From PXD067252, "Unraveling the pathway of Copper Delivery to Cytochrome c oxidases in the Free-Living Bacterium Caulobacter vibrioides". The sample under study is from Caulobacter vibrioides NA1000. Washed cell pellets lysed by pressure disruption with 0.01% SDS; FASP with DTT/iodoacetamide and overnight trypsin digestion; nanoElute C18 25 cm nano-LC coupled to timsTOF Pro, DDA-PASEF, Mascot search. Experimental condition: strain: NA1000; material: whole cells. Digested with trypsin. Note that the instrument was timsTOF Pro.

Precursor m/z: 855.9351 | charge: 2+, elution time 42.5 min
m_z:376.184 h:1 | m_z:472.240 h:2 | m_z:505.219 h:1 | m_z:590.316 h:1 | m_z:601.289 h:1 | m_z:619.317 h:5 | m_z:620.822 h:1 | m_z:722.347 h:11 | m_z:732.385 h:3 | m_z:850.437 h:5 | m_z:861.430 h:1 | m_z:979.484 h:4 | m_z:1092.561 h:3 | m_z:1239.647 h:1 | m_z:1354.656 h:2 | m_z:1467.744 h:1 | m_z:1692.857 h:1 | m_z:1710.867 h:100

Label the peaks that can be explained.
722.347: y6, 850.437: y7 +K, 979.484: y8 +E, 1092.561: y9 +L, 1239.647: y10 +F, 1354.656: y11 +D, 1467.744: y12 +I, 472.240: b5, 619.317: b6 +F, 732.385: b7 +L, 861.430: b8 +E, 601.289: b6-H2O, 1710.867: p, 376.184: int IDF

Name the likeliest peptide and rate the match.
SGVIDFLEKPFSESR
Conf.: 99%
Alternatives: none

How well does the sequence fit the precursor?
The calculated m/z equals 855.9385; accordingly, the error equals -4.0 ppm.

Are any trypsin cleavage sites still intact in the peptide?
No missed cleavages.

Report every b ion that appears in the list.
b5, b6, b7 and b8.

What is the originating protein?
Two-component response regulator FixJ (fixJ, A0A0H3C6K9), residues 97 to 111.